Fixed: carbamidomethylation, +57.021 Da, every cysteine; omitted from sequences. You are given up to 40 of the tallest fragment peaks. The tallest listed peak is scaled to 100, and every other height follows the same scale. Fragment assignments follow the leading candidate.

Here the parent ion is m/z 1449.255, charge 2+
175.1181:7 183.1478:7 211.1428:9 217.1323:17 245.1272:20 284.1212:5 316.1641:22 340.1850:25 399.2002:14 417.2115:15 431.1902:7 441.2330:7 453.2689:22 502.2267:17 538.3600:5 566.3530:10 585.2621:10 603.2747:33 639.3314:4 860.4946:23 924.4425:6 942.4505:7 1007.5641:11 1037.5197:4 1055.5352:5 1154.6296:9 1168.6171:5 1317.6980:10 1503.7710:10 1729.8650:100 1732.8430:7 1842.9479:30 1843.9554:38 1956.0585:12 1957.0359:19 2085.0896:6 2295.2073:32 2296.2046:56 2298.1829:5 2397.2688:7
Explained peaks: 175.1181 = y(1) | 860.4946 = y(7) | 1007.5641 = y(8) | 1154.6296 = y(9) | 1317.6980 = y(10) | 1503.7710 = y(11) | 1729.8650 = y(13) | 1842.9479 = y(14) | 2085.0896 = y(16) | 2295.2073 = y(18) | 284.1212 = b(3) | 431.1902 = b(4) | 502.2267 = b(5) | 603.2747 = b(6) | 942.4505 = b(9) | 1055.5352 = b(10) | 1168.6171 = b(11) | 585.2621 = b(6)-H2O | 924.4425 = b(9)-H2O | 1037.5197 = b(10)-H2O | 183.1478 = int. PL-CO | 211.1428 = int. PL | 217.1323 = int. PF-CO | 245.1272 = int. PF | 316.1641 = int. PFA | 340.1850 = int. PLE | 417.2115 = int. PFAT | 441.2330 = int. TPLE | 453.2689 = int. PLEI | 566.3530 = int. PLEIL | 1843.9554 = y(14) isotope | 2296.2046 = y(18) isotope
Possible identities:
#1 ADPFATPLEILPEWYFFPTFNLLR (0.99)
Molecular formula: C144H201N29O35
Calculated monoisotopic mass: 2896.4840 Da
Explained intensity: 89%
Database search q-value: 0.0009
Measured neutral mass: 2896.495 Da
Order not shown by the fragments: A1-P3, P7-L8, P12-E13, P18-L23

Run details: Proteins were proteolysed with trypsin. MS used: Q Exactive.